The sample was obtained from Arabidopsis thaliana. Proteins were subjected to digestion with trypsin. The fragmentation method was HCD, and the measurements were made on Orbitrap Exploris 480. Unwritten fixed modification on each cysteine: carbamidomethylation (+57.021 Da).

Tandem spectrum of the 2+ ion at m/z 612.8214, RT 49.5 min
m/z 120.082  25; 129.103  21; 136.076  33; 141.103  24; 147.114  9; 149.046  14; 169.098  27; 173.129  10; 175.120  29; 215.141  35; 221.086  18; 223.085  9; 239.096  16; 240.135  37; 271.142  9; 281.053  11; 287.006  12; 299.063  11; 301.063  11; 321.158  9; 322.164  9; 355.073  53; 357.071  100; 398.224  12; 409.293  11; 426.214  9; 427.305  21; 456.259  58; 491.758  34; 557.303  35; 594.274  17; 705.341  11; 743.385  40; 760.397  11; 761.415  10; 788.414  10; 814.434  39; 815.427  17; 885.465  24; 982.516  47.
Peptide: EIPAAWTPPSR (very strong, 99%)
Formula: C56H85N15O16; Theoretical neutral mass: 1223.6299 Da; Mass error: -1.3 ppm; Share of listed intensity explained: 41%; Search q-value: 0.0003; Precursor neutral mass: 1223.628 Da; Residues the ladder does not order: E1-I2, P8-S10
Ions assigned:
m/z 120.082  25 = unassigned; 129.103  21 = unassigned; 136.076  33 = unassigned; 141.103  24 = unassigned; 147.114  9 = unassigned; 149.046  14 = unassigned; 169.098  27 = unassigned; 173.129  10 = unassigned; 175.120  29 = y1; 215.141  35 = a2; 221.086  18 = unassigned; 223.085  9 = unassigned; 239.096  16 = unassigned; 240.135  37 = int PAA; 271.142  9 = unassigned; 281.053  11 = unassigned; 287.006  12 = unassigned; 299.063  11 = unassigned; 301.063  11 = unassigned; 321.158  9 = unassigned; 322.164  9 = unassigned; 355.073  53 = unassigned; 357.071  100 = unassigned; 398.224  12 = unassigned; 409.293  11 = unassigned; 426.214  9 = int PAAW; 427.305  21 = unassigned; 456.259  58 = y4; 491.758  34 = y9²⁺; 557.303  35 = y5; 594.274  17 = unassigned; 705.341  11 = unassigned; 743.385  40 = y6; 760.397  11 = unassigned; 761.415  10 = unassigned; 788.414  10 = unassigned; 814.434  39 = y7; 815.427  17 = unassigned; 885.465  24 = y8; 982.516  47 = y9.